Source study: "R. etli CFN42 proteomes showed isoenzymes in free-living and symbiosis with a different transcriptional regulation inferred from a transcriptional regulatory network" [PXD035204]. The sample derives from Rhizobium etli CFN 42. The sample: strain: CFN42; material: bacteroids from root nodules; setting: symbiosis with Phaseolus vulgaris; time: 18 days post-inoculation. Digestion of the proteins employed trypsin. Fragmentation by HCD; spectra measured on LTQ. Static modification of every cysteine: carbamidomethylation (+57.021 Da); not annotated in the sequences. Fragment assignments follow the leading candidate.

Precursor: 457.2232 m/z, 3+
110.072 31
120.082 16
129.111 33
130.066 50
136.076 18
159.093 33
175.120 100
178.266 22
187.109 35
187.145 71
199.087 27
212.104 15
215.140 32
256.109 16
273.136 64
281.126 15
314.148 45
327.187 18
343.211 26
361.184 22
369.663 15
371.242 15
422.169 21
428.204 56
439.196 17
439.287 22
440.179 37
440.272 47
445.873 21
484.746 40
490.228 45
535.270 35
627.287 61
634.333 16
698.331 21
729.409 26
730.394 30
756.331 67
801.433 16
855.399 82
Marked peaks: 175.120 -> y1 +R, 361.184 -> y3 +AD, 490.228 -> y4 +E, 627.287 -> y5 +H, 314.148 -> y5++, 756.331 -> y6 +E, 855.399 -> y7 +V, 428.204 -> y7++, 484.746 -> y8++ +I, 535.270 -> y9++ +T, 369.663 -> y6-H2O++, 273.136 -> a2, 187.145 -> int TI-CO, 215.140 -> int TI, 110.072 -> imm(H), 159.093 -> imm(W)
Call: NWTIVEHEADR - high
Molecular formula: C59H88N18O20
Calculated monoisotopic mass: 1368.6422 Da
Precursor error: +4.0 ppm
Intensity explained: 58%
Cleavages seen: 8 of 10
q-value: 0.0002
Protein match: Aldose 1-epimerase (galM, Q2K308)
Position in protein: 115-125
Taxon: Rhizobium etli
Stretches of unproven order: N1-W2, A9-D10